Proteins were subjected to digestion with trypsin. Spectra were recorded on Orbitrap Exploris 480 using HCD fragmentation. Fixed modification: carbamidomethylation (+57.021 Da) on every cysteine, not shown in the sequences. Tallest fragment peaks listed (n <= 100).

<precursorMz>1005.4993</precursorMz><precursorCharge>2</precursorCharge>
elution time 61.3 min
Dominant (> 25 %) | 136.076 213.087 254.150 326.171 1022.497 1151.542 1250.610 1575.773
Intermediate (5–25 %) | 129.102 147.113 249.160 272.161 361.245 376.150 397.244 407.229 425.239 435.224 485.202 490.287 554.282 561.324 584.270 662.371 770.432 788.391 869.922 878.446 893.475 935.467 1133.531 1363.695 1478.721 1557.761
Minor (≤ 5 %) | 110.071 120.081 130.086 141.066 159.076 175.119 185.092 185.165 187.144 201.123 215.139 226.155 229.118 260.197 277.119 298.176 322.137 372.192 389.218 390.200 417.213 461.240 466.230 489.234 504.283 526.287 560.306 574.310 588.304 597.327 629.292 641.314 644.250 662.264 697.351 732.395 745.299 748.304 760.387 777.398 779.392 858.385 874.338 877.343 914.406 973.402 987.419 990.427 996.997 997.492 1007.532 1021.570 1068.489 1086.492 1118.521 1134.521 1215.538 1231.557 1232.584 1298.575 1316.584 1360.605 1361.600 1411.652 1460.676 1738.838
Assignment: GTLYPDIVESGTDTAETIK, probability 99%
Mods: none
Molecular formula: C87H140N20O34
Calculated monoisotopic mass: 2008.9841 Da
Mass error: -0.0 ppm
Share of listed intensity explained: 77%
Backbone bonds with an ion: 17 of 18
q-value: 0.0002
Termini: one end was not made by the enzyme
Order taken from the database: G1-T2
Interpreted peaks: y1 (147.11) | y2 (260.20) | y3 (361.25) | y4 (490.29) | y5 (561.32) | y6 (662.37) | y7 (777.40) | y8 (878.45) | y9 (935.47) | y10 (1022.50) | y11 (1151.54) | y12 (1250.61) | y13 (1363.70) | y14 (1478.72) | y15 (1575.77) | y15(2+) (788.39) | y16 (1738.84) | y16(2+) (869.92) | b2 (159.08) | b3 (272.16) | b4 (435.22) | b7 (760.39) | y1-18 (129.10) | y1-17 (130.09) | y11-18 (1133.53) | y11-17 (1134.52) | y15-18 (1557.76) | y15-18(2+) (779.39) | b2-18 (141.07) | b3-18 (254.15) | b4-18 (417.21) | b6-18 (629.29) | a4 (407.23) | a7 (732.40) | int. PD-28 (185.09) | int. TL-28 (187.14) | int. DI-28 (201.12) | int. PD (213.09) | int. TL (215.14) | int. DI (229.12) | int. PDI (326.17) | int. YPD (376.15) | int. PDIV (425.24) | int. LYPD (489.23) | int. PDIVE (554.28) | int. PDIVES (641.31) | imm. Y (136.08)